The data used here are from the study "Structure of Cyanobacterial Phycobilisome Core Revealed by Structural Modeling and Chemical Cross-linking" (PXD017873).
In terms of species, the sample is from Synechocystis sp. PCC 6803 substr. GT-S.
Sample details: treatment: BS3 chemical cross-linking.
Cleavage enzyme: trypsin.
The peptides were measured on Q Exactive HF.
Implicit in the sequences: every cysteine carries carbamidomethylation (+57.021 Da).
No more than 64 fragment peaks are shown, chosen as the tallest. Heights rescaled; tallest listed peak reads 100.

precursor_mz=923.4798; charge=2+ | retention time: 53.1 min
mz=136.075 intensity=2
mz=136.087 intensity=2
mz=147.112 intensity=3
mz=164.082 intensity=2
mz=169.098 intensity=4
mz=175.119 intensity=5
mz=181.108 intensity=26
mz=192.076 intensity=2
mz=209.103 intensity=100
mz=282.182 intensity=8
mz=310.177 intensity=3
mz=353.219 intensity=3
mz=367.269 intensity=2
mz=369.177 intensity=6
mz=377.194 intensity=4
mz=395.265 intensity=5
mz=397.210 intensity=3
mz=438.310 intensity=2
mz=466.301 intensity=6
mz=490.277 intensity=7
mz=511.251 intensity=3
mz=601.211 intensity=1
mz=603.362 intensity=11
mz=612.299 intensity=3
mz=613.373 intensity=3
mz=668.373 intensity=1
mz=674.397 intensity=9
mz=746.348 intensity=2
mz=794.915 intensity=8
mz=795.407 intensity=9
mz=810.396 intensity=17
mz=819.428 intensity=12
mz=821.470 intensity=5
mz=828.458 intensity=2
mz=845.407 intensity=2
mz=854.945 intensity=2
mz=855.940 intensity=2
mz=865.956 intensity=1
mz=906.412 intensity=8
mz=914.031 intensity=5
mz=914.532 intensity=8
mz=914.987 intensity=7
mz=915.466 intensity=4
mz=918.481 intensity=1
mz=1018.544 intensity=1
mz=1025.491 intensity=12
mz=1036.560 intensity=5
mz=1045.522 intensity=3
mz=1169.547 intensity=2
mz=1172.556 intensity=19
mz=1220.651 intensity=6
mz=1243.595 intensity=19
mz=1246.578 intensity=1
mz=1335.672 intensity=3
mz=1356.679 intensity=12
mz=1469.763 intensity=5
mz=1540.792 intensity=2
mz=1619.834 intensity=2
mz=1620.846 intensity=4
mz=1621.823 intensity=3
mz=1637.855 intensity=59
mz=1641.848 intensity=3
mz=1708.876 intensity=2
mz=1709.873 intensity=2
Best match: HAPALLAFTNPTTNSYK, 99%
Modified residues: none
Formula: C84H128N22O25
Error: +1.6 ppm
Cleavages seen: 14 of 16
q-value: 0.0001
Protein match: Glutamine synthetase (glnA, P77961)
Position in protein: 307-323
Protein's organism: Synechocystis sp.
Precursor neutral mass: 1844.945 Da
Stretches of unproven order: T9-N10, P11-T12
Annotated peaks: 147.112 = y1 | 310.177 = y2 | 397.210 = y3 | 511.251 = y4 | 612.299 = y5 | 810.396 = y7 | 1025.491 = y9 | 1172.556 = y10 | 1243.595 = y11 | 1356.679 = y12 | 1469.763 = y13 | 1540.792 = y14 | 1637.855 = y15 | 819.428 = y15++ | 1708.876 = y16 | 854.945 = y16++ | 209.103 = b2 | 377.194 = b4 | 490.277 = b5 | 603.362 = b6 | 674.397 = b7 | 821.470 = b8 | 1036.560 = b10 | 1619.834 = y15-H2O | 1018.544 = b10-H2O | 181.108 = a2 | 169.098 = internal-AP | 282.182 = internal-PAL | 353.219 = internal-APAL | 395.265 = internal-PALL | 466.301 = internal-PALLA | 613.373 = internal-PALLAF | 136.075 = imm. Y | 1620.846 = y15-H2O isotope | 1709.873 = y16 isotope